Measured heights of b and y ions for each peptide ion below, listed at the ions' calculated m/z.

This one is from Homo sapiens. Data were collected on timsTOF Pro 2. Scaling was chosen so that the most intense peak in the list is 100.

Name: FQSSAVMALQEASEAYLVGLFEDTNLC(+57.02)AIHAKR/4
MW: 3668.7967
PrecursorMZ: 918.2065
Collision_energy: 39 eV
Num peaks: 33
276.134 29 b2
303.214 22 y2
363.166 72 b3
374.251 28 y3
511.310 50 y4
521.235 27 b5
592.322 30 y10++
620.304 62 b6
624.394 59 y5
695.431 37 y6
714.357 25 y12++
751.344 38 b7
787.891 60 y13++
822.381 44 b8
844.433 61 y14++
855.462 34 y7
872.944 100 y15++
922.478 71 y16++
935.466 30 b9
968.546 14 y8
979.020 38 y17++
1060.552 41 y18++
1063.524 21 b10
1096.070 36 y19++
1160.591 31 y20++
1192.567 42 b11
1204.107 58 y21++
1239.626 22 y22++
1263.604 25 b12
1298.663 10 y11
1304.147 29 y23++
1368.177 26 y24++
1574.774 48 y13

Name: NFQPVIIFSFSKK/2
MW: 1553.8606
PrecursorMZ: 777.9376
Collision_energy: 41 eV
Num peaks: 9
262.119 47 b2
390.177 52 b3
586.298 100 b5
596.340 13 y5
699.382 27 b6
743.409 52 y6
856.493 13 y7
969.577 67 y8
1165.698 30 y10

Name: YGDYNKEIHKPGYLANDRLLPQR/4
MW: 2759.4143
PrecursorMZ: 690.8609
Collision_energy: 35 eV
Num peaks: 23
336.119 58 b3
391.753 37 y6++
400.230 36 y3
541.807 22 y9++
560.757 55 b9++
598.349 81 y10++
613.225 9 b5
624.804 18 b10++
626.398 27 y5
673.330 76 b11++
679.881 35 y11++
708.391 55 y12++
741.320 19 b6
756.918 100 y13++
820.965 37 y14++
870.363 12 b7
889.495 50 y15++
932.455 9 b16++
946.037 31 y16++
983.447 44 b8
1120.506 9 b9
1229.629 38 b21++
1248.601 9 b10

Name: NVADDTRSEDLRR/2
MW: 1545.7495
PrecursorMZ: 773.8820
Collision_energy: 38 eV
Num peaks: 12
285.156 68 b3
400.183 35 b4
444.304 65 y3
515.210 65 b5
559.331 100 y4
688.374 57 y5
772.358 51 b7
775.406 50 y6
988.433 51 b9
1103.460 15 b10
1216.544 15 b11
1372.645 15 b12

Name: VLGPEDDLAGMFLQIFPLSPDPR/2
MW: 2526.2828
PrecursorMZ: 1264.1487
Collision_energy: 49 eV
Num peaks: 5
272.172 100 y2
571.283 16 y5
781.420 42 y7
910.452 84 b9
1282.715 16 y11

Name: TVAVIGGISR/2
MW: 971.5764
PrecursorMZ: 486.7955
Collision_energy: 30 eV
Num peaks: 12
201.123 5 b2
262.151 22 y2
272.160 50 b3
371.229 19 b4
375.235 7 y3
432.257 6 y4
484.313 7 b5
489.278 70 y5
602.362 100 y6
701.430 22 y7
772.468 61 y8
871.536 7 y9

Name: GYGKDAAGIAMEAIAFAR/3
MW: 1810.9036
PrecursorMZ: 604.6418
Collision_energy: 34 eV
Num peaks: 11
393.224 98 y3
464.262 70 y4
521.235 33 b5
577.346 55 y5
648.383 16 y6
720.331 38 b8
777.425 100 y7
833.415 81 b9
904.452 83 b10
979.503 62 y9
1235.573 16 b13

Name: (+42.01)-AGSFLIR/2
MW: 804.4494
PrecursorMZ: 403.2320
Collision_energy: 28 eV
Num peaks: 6
288.203 65 y2
401.287 100 y3
405.177 15 b4
518.261 8 b5
548.355 93 y4
631.345 6 b6

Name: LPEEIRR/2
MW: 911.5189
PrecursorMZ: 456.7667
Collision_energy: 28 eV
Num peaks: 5
444.304 24 y3
469.229 93 b4
573.347 100 y4
702.389 24 y5
799.442 93 y6

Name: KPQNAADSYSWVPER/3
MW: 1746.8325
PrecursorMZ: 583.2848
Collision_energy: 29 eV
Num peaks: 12
363.182 59 b7++
401.214 100 y3
500.283 27 y4
539.294 26 b5
610.331 56 b6
686.362 63 y5
725.358 40 b7
773.394 56 y6
787.368 33 b14++
812.390 13 b8
975.453 55 b9
1062.485 37 b10

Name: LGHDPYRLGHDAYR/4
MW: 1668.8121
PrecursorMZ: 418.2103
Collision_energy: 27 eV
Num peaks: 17
331.156 75 y5++
338.182 36 y2
359.667 45 y6++
409.219 97 y3
420.212 81 b7++
423.199 99 b4
494.260 45 y8++
505.264 43 b9++
524.246 31 y4
575.791 77 y9++
624.318 100 y10++
661.305 56 y5
681.831 64 y11++
718.327 14 y6
831.411 34 y7
839.416 30 b7
1247.628 30 y10

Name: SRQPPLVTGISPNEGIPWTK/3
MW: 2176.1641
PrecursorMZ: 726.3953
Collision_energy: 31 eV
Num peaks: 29
248.160 9 y2
372.199 23 b3
389.732 36 b7++
440.256 19 b8++
468.767 100 b9++
521.272 52 y9++
525.309 72 b10++
531.293 84 y4
564.788 21 y10++
568.825 80 b11++
617.351 11 b12++
621.330 27 y11++
644.377 9 y5
674.373 39 b13++
679.389 22 b6
700.364 49 y13++
701.398 50 y6
738.894 62 b14++
749.899 9 y14++
767.405 39 b15++
778.457 47 b7
830.441 21 y7
936.526 47 b9
1041.536 47 y9
1049.610 59 b10
1128.568 42 y10
1136.642 72 b11
1241.652 22 y11
1298.674 9 y12

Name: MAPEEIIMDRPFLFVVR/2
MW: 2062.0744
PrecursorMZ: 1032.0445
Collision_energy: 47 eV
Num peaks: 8
429.180 66 b4
558.223 20 b5
671.307 82 b6
784.391 66 b7
877.529 100 y7
1033.630 44 y8
1148.657 46 y9
1186.559 50 b10